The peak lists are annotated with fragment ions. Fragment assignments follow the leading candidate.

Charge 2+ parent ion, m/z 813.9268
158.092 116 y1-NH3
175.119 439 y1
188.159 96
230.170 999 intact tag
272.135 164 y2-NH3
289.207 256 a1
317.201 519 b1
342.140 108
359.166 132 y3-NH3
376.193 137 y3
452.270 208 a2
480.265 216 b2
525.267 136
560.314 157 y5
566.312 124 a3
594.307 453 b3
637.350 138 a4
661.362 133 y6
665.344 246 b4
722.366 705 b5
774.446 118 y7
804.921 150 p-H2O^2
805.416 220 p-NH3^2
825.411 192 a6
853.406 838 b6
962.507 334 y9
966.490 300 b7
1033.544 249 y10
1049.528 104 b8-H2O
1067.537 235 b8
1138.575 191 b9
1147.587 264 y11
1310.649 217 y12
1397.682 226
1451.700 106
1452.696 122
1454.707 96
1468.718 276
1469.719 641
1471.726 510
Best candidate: (+229.16)-SYNAGMLTALSNR
Confidence: 0.99
Chemical formula: C66[13C]4H116N19[15N]O22S
Explained intensity: 79%
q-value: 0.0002
Measured neutral mass: 1625.839 Da
Order not fixed by the main ion series: S11-N12

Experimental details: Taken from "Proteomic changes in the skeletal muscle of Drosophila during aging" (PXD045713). The material is from Drosophila melanogaster. Sample details: run type: fraction series; strain: w1118; material: thorax (skeletal muscle), male; mixed conditions: age 1 week and 8 weeks; fraction: 1. Peptides were produced with trypsin as the protease. Fragmentation: HCD; instrument: Orbitrap Fusion.